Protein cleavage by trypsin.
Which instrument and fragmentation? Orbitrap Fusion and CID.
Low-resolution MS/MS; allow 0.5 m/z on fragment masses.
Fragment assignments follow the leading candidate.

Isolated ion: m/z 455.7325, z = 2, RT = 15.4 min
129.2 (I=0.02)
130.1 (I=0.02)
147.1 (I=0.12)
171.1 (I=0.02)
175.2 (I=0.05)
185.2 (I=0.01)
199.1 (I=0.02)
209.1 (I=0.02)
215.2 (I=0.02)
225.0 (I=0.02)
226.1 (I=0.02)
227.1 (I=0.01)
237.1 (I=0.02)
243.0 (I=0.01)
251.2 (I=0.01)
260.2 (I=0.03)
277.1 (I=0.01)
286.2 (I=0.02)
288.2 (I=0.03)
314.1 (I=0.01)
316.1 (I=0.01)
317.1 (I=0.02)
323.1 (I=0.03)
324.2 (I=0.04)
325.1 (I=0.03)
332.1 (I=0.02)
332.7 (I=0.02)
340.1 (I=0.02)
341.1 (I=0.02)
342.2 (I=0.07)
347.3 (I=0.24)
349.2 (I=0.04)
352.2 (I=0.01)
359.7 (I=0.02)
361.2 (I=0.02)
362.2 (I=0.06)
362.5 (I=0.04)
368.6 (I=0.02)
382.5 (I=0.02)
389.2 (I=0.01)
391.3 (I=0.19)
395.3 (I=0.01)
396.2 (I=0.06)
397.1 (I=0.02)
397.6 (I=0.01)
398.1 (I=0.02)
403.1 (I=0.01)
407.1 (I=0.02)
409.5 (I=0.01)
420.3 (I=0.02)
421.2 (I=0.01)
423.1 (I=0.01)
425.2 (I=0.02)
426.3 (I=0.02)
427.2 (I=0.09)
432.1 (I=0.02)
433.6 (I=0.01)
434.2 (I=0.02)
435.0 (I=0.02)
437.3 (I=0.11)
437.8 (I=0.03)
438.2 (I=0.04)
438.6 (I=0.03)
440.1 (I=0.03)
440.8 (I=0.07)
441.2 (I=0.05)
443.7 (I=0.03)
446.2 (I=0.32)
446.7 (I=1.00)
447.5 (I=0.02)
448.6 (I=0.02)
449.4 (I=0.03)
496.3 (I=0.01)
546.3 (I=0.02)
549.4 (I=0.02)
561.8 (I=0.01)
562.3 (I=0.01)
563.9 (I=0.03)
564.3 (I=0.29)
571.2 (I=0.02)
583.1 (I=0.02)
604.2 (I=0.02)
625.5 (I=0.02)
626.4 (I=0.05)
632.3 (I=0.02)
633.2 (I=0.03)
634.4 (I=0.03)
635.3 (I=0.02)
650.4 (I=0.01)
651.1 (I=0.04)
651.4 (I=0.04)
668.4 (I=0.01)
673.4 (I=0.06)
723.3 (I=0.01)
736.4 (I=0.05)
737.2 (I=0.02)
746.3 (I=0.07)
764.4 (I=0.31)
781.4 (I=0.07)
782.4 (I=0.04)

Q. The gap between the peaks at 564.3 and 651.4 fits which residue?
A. Difference 87.1, in line with serine (S) (residue mass 87.0).

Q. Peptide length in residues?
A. Residues: 7.

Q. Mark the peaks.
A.
- y1, 147.1
- y2, 260.2
- y3, 347.3
- y6, 781.4
- y6^2, 391.3
- b4, 564.3
- b5, 651.4
- b6, 764.4
- y1-H2O, 129.2
- b3-NH3, 432.1
- b4-H2O, 546.3
- b5-H2O, 633.2
- b6-H2O, 746.3
- a6, 736.4
- precursor-H2O^2, 446.7
- y6 isotope, 782.4

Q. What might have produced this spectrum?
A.
- ERYDSIK (confidence 0.99)

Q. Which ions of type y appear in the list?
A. y1, y2, y3 and y6.

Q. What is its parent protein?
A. PBP domain-containing protein (AB1Y20_002553, A0AB34J9D1), residues 497 to 503.